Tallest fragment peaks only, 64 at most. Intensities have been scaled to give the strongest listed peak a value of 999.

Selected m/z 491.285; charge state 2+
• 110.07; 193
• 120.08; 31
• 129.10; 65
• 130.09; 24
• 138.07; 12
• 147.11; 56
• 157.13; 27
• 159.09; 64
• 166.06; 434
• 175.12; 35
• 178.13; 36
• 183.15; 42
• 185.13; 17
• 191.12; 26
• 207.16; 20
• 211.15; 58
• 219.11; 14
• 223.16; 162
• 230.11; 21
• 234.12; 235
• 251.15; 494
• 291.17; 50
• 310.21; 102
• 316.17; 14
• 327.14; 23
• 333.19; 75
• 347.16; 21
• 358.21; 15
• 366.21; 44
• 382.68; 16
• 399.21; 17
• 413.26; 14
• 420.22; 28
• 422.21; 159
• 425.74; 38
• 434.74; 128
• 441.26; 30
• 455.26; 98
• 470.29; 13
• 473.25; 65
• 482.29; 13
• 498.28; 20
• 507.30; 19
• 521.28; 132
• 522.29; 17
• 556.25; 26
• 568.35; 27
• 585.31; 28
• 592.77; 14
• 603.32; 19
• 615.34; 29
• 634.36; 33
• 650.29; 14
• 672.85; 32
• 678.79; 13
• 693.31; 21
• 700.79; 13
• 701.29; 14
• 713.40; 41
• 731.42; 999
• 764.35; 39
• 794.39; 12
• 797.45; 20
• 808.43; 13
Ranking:
* IHPIVMGSK [0.99]
Mods: none; Theoretical neutral mass: 980.5477 Da; Intensity explained: 63%; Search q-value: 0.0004; Organism: Nitratidesulfovibrio vulgaris; Precursor neutral mass: 980.555 Da; Order taken from the database: G7-S8
Assigned peaks:
y7	731.42
b2	251.15
imm. H	110.07
a2	223.16
y4	422.21
y5	521.28
y8^2	434.74
internal PIV	310.21
y1-H2O	129.10
internal PI	211.15
y1	147.11
y3	291.17
y7^2	366.21
internal PI-CO	183.15
y7-H2O	713.40
y8-H2O^2	425.74
y6	634.36
internal PIVM	441.26
internal PIVMGS	585.31
y1-NH3	130.09
internal PIVMG	498.28

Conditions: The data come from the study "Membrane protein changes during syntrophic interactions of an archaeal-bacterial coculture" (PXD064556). The study covers Nitratidesulfovibrio vulgaris str. Hildenborough and Methanococcus maripaludis S2. Recorded for this sample: material: whole cells; medium: CCMA medium, anaerobic, 37 °C; time: stationary phase. The digesting enzyme was trypsin. Acquisition details: instrument Orbitrap Exploris 480, fragmentation HCD.